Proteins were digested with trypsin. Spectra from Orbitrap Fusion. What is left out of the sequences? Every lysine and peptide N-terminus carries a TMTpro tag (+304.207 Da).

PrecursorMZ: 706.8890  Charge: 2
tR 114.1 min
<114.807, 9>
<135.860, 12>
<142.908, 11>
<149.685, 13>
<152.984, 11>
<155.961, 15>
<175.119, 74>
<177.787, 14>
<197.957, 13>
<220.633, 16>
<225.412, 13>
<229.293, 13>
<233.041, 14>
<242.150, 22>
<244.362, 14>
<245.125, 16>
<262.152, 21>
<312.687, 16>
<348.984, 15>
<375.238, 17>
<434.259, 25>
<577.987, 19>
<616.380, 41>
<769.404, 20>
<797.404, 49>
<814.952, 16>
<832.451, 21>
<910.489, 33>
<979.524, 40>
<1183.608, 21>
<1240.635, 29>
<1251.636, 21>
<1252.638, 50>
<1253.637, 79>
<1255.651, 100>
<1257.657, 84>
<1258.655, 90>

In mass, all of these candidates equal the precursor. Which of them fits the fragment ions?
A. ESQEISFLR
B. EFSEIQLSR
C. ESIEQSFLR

Answer: B (EFSEIQLSR).

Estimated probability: 99%
Fragment matches: y1 175.119, y2-NH3 245.125, y2 262.152, y3 375.238, b1 434.259, y5 616.380, a4 769.404, b4 797.404, y7 832.451, b5 910.489, y8 979.524